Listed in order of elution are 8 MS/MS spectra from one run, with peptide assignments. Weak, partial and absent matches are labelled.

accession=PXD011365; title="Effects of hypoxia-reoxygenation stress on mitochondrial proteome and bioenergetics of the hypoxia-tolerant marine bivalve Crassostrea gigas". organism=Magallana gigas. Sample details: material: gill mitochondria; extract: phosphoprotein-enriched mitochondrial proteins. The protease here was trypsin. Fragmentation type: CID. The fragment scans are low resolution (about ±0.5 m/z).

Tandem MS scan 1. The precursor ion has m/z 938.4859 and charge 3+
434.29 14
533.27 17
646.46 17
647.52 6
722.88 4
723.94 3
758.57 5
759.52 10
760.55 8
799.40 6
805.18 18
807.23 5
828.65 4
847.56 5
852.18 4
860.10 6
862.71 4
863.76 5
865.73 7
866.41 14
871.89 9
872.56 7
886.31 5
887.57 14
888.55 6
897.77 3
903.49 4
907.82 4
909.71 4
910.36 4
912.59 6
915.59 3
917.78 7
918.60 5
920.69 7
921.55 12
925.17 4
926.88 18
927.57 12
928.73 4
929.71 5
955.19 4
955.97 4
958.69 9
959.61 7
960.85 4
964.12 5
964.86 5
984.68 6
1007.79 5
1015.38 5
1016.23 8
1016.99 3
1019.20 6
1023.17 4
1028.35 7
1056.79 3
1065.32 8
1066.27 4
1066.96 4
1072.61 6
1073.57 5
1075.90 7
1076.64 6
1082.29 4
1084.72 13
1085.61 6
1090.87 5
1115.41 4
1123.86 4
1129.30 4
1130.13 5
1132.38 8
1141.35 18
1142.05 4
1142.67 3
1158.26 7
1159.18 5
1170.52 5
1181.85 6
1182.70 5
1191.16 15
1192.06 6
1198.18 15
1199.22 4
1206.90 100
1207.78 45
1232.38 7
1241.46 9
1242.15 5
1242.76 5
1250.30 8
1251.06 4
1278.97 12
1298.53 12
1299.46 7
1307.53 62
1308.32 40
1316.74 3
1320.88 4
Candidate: SIGGSPGEVIC[Propionamide]QVAKDENAQLIVTGTR - medium
Ion assignments: 1206.90 y22²⁺; 1307.53 y25²⁺; 805.18 y22³⁺; 1141.35 b22²⁺; 646.46 y6; 533.27 y5; 434.29 y4; 887.57 y8; 1084.72 b21²⁺; 1278.97 y24²⁺; 759.52 y7; 958.69 y9; 1241.46 b24²⁺ or y23-H2O²⁺; 1065.32 y19²⁺; 959.61 y9 M+1; 647.52 y6 M+1; 1072.61 y10; 888.55 y8 M+1; 1073.57 y10 M+1; 1316.74 y12

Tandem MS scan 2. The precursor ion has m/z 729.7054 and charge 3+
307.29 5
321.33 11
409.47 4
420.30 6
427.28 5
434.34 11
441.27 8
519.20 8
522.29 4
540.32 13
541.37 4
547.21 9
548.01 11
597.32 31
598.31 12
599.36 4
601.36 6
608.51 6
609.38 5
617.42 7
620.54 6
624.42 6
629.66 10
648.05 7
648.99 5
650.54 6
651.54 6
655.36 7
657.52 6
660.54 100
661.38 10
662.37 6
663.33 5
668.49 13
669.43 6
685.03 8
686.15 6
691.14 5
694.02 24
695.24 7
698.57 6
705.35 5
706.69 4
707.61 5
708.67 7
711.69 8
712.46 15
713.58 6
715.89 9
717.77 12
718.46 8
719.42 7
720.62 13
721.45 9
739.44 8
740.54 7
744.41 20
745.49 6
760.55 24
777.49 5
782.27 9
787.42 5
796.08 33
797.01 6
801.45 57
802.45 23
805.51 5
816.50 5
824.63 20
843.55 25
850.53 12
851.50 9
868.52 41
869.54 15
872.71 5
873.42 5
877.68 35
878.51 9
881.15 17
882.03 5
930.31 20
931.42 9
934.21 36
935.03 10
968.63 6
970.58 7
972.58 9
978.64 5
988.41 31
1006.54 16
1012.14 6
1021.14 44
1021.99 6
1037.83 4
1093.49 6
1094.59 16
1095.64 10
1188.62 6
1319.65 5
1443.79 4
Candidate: VLTILQAEPEYEGFYIC[Propionamide]K - medium
Ion assignments: 660.54 y10²⁺; 801.45 y6; 1021.14 b17²⁺; 868.52 b8; 934.21 b16²⁺; 877.68 b15²⁺; 796.08 b14²⁺; 988.41 y16²⁺; 597.32 y4; 694.02 b12²⁺; 760.55 y12²⁺; 802.45 y6 M+1; 930.31 y7; 824.63 y13²⁺; 744.41 y5; 881.15 y14²⁺; 1094.59 b10; 869.54 b8 M+1; 540.32 b5; 668.49 b6; 850.53 b8-H2O; 598.31 y4 M+1; 434.34 y3; 548.01 b10²⁺; 629.66 b11²⁺; 1095.64 b10 M+1; 931.42 y7 M+1; 715.89 y11-H2O²⁺; 739.44 b7; 1093.49 y8; 669.43 b6 M+1; 745.49 y5 M+1; 427.28 b4; 1319.65 y10; 1443.79 b13; 541.37 b5 M+1

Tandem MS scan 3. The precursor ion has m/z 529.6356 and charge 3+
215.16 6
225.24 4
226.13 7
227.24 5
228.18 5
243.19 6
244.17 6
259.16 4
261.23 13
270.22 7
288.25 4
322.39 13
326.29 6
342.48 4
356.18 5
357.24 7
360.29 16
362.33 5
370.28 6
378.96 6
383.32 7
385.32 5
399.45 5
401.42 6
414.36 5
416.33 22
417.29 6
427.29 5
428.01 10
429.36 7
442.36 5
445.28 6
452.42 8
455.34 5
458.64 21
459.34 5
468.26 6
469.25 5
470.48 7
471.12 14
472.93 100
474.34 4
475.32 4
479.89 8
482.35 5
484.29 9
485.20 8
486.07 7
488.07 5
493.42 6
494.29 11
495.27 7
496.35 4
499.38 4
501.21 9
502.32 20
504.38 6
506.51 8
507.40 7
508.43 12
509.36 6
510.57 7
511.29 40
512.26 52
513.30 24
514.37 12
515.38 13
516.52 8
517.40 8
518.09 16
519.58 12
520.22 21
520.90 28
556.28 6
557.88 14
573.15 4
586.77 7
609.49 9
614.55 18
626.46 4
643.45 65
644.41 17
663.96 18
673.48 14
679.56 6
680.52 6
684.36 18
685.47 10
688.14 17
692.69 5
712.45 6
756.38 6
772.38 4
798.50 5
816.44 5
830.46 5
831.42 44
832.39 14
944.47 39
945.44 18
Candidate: AAVQN[Deamidated]AQFIIGLVNK - fairly high
Theoretical neutral mass: 1585.8828 Da
Ion assignments: 472.93 b9²⁺; 643.45 y6; 512.26 y5-H2O; 831.42 b8; 944.47 b9; 416.33 b8²⁺; 663.96 b13²⁺; 614.55 b12²⁺; 945.44 b9 M+1; 684.36 b7; 644.41 y6 M+1; 360.29 y3; 673.48 y12²⁺; 832.39 b8 M+1; 557.88 b11²⁺; 261.23 y2; 322.39 y6²⁺; 685.47 b7 M+1; 609.49 y11²⁺; 370.28 b4; 244.17 y2-NH3; 468.26 b5-NH3; 556.28 b6; 455.34 y4-H2O; 626.46 y6-NH3

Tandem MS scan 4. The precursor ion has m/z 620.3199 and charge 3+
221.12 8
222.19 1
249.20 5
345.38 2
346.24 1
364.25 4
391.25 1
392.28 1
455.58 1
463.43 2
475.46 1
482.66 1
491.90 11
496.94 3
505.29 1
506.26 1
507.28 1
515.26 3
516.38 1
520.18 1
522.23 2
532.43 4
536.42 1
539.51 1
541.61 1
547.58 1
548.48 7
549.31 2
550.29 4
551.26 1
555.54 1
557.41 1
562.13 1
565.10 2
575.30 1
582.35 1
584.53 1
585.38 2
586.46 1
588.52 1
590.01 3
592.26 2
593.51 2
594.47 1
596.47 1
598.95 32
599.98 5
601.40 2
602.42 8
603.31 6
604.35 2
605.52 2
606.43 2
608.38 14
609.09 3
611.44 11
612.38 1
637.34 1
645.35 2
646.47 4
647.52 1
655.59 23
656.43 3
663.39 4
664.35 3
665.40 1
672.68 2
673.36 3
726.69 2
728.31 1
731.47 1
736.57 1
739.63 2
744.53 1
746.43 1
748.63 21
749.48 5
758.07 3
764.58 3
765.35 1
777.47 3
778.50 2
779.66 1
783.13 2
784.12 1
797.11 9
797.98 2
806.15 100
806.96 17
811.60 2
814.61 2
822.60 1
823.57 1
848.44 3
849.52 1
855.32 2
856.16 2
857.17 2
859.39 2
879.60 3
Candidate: TFDWLTIGH[Carbamidomethyl]TDGILGR - medium; TFDWLTIGHTD[Carbamidomethyl]GILGR - very low
Too few site-determining ions to place the modification firmly.
Ion assignments for the leading candidate: 806.15 y14²⁺; 598.95 y11²⁺; 655.59 y12²⁺; 748.63 y13²⁺; 491.90 y9²⁺; 797.11 y14-H2O²⁺; 548.48 y10²⁺; 249.20 b2; 663.39 b5; 364.25 b3; 550.29 b4; 879.60 y15²⁺; 758.07 b13²⁺; 463.43 y8²⁺; 645.35 b5-H2O; 551.26 b4 M+1

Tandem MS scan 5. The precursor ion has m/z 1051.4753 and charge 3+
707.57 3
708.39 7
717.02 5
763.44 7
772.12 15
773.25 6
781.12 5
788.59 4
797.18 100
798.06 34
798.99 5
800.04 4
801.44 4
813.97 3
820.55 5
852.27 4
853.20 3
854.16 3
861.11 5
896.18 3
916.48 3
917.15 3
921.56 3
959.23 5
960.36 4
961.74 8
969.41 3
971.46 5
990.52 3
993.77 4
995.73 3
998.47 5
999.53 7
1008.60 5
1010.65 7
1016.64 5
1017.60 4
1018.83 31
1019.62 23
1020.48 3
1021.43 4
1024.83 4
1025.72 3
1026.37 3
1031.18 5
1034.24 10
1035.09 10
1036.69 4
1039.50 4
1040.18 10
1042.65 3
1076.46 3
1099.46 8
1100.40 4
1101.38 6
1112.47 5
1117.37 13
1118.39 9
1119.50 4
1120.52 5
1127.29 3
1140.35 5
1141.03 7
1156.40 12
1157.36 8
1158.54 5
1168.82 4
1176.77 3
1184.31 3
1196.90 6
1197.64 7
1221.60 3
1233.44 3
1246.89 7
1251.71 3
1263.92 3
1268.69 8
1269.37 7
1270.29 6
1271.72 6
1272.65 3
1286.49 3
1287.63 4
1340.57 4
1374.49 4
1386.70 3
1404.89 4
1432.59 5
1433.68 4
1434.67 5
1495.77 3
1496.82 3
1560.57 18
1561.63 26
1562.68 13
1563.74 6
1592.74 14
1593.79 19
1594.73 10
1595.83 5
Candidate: no confident match

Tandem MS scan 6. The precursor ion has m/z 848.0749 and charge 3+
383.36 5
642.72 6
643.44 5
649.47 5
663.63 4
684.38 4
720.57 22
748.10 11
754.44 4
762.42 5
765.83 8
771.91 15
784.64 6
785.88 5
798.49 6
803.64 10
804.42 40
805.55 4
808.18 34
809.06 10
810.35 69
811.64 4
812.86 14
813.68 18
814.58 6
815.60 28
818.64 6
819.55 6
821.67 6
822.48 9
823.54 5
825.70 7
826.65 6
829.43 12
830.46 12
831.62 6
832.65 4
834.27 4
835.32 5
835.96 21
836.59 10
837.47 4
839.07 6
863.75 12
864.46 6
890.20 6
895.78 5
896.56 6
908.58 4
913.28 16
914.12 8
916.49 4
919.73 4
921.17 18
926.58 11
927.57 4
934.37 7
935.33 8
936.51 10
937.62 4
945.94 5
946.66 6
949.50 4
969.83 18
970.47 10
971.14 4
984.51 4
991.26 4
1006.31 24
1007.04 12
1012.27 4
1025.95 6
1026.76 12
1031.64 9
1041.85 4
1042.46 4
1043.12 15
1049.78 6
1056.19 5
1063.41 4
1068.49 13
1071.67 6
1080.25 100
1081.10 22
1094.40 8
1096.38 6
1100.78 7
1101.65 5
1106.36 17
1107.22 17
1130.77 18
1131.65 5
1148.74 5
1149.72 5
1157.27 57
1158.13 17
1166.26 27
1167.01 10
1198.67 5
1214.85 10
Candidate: IPATPPVFIYNAYC[Carbamidomethyl]DVASDYHK picked at isotope +1 - fairly high
Theoretical neutral mass: 2540.2046 Da
Ion assignments: 1080.25 y18²⁺; 810.35 y21³⁺; 1157.27 y20-H2O²⁺; 804.42 b14²⁺; 1166.26 y20²⁺; 720.57 y18³⁺ or y6; 1130.77 y19²⁺; 803.64 y13²⁺; 936.51 b9; 1214.85 y21²⁺; 1031.64 y17²⁺; 1094.40 y9; 934.37 y8; 383.36 b4; 937.62 b9 M+1

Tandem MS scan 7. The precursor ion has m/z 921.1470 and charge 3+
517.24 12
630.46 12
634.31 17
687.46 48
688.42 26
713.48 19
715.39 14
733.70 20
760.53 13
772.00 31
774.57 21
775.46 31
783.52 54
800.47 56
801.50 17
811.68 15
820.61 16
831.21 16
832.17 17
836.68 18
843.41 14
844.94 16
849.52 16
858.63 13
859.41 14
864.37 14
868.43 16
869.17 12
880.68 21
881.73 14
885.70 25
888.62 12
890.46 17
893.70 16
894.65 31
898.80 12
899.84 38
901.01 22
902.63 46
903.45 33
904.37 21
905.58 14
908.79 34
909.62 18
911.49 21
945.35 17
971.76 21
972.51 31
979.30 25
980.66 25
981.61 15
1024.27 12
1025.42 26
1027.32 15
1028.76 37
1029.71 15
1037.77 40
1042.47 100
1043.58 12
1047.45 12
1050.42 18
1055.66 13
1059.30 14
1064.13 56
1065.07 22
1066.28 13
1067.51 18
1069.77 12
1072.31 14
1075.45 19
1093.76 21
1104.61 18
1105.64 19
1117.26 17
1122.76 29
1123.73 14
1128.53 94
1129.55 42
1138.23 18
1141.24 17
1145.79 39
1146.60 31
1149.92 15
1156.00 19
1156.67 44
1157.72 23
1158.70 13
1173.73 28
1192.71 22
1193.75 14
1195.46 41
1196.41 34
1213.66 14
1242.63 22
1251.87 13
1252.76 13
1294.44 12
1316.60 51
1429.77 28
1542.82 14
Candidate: EQLGFYDRLPN[Deamidated]LTGEQVLGLNLDR - low; EQLGFYDRLPNLTGEQVLGLNLDR picked at isotope +1 - very low; EQ[Deamidated]LGFYDRLPNLTGEQVLGLNLDR - very low; EQLGFYDRLPNLTGEQ[Deamidated]VLGLNLDR - very low
Ion assignments for the leading candidate: 800.47 y7; 1316.60 y23²⁺ or b11-H2O; 687.46 y6; 1156.67 y10; 899.84 y8; 772.00 y14²⁺; 1122.76 b9; 688.42 y6 M+1; 1157.72 y10 M+1; 901.01 y8 M+1; 1105.64 b9-NH3; 1104.61 b9-H2O; 801.50 y7 M+1; 820.61 y15²⁺; 1123.73 b9 M+1; 1542.82 y14; 1213.66 y11; 517.24 y4; 630.46 y5; 1294.44 b23²⁺

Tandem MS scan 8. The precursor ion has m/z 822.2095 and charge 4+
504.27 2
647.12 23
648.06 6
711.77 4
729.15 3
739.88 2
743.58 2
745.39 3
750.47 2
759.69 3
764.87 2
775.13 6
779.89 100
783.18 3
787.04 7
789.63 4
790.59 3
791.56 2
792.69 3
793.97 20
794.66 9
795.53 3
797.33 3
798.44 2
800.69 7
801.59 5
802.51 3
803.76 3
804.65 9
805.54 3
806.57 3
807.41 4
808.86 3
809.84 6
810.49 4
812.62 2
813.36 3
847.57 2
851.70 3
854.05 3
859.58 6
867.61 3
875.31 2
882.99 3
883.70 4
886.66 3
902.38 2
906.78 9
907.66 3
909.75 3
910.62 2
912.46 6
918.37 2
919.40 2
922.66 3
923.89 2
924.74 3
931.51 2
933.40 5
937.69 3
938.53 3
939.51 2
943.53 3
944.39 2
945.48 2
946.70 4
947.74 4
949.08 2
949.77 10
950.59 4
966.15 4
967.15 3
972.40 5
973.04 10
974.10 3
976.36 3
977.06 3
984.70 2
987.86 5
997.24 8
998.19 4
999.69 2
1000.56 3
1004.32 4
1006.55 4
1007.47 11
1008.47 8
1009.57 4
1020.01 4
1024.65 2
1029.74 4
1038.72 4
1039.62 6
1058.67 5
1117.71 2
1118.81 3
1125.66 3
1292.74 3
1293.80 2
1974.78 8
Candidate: IGPGDQAALDVMTADKAPLKPPIVTVLSLPEK picked at isotope +1 - medium; IGPGDQ[Deamidated]AALDVMTADKAPLKPPIVTVLSLPEK - very low
The 1 Da shift has two readings: isotope or deamidation.
Ion assignments for the leading candidate: 647.12 y12²⁺; 973.04 y18²⁺; 906.78 y26³⁺ or y17-H2O²⁺; 794.66 b24-H2O³⁺; 1292.74 y12; 851.70 y16²⁺; 886.66 y8; 1293.80 y12 M+1